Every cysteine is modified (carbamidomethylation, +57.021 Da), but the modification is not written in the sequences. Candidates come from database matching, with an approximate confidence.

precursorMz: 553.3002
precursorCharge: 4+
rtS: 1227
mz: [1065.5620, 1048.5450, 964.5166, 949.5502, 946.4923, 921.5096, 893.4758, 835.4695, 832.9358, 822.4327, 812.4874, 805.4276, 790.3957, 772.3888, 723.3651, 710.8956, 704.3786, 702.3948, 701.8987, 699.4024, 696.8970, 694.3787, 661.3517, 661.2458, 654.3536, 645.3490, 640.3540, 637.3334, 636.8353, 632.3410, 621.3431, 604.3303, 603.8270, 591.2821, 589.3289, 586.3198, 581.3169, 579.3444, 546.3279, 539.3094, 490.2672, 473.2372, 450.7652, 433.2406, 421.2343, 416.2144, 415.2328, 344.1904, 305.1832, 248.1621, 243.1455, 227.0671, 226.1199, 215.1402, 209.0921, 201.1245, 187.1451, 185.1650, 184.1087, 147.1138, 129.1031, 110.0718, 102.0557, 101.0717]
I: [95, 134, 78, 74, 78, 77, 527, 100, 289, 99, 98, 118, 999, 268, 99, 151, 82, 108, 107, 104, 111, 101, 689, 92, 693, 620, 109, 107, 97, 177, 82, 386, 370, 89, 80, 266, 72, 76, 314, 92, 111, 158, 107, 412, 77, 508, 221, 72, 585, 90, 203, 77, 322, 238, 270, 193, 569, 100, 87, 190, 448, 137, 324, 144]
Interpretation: NKTEILLHQETIEDIQGTK [confident, 99%]
Modified residues: none
Elemental formula: C95H160N26O34
Explained intensity: 73%
Bond coverage: 17 of 18
Species: Mus musculus
Peak labels: 101.0717 Q immonium; 102.0557 E immonium; 110.0718 H immonium; 129.1031 y1-H2O; 147.1138 y1; 187.1451 internal TI-CO; 215.1402 internal TI; 226.1199 b2-NH3; 243.1455 b2; 248.1621 y2; 305.1832 y3; 344.1904 b3; 415.2328 y4-H2O; 416.2144 y4-NH3; 433.2406 y4; 473.2372 b4; 539.3094 b9++; 546.3279 y5; 586.3198 b5; 603.8270 b10++; 604.3303 b10++ isotope; 645.3490 b11-H2O++; 654.3536 b11++; 661.3517 y6; 699.4024 b6; 701.8987 b12-H2O++; 702.3948 b12-H2O++ isotope; 710.8956 b12++; 772.3888 y7-H2O; 790.3957 y7; 812.4874 b7; 832.9358 b14++; 949.5502 b8

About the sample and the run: The origin of the sample is Mus musculus. The sample: material: sperm; extract: acid-extracted protein, gel band of protamine 1 and 2. Digestion of the proteins employed trypsin. Instrument: Q Exactive.